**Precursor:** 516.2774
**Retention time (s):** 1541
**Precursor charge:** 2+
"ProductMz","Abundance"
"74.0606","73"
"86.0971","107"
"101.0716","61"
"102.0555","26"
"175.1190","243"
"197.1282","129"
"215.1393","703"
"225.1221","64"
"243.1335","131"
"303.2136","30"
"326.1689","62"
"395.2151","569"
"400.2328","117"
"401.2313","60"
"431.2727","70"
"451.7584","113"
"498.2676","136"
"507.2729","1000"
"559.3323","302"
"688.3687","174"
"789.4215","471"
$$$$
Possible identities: {"ELTEQQKR": "very strong"}
Formula: C42H74N14O16 | Calculated mass: 1030.5407 Da | Matched intensity: 90% | Cleavages seen: 7 of 7 | Protein: Gamma carbonic anhydrase family protein (PP_1454, Q88MW4) | Residues: 142-149 | Observed mass: 1030.540 Da | Order not shown by the fragments: none
Peak assignments: 175.1190 [y1], 303.2136 [y2], 431.2727 [y3], 559.3323 [y4], 688.3687 [y5], 789.4215 [y6], 395.2151 [y6++], 451.7584 [y7++], 243.1335 [b2], 225.1221 [b2-H2O], 326.1689 [b3-H2O], 102.0555 [a1], 215.1393 [a2], 507.2729 [precursor-H2O++], 74.0606 [immonium T], 86.0971 [immonium L/I], 101.0716 [immonium Q]

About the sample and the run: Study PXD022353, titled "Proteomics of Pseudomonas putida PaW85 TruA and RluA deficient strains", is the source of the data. Source organism: Pseudomonas putida KT2440. Recorded for this sample: strain: PaW85 (KT2440 isogenic); material: whole cells; genotype: rluA deletion; medium: M9 glucose + casamino acids; time: mid-log phase. Protease: trypsin. The instrument in this experiment was LTQ Orbitrap XL.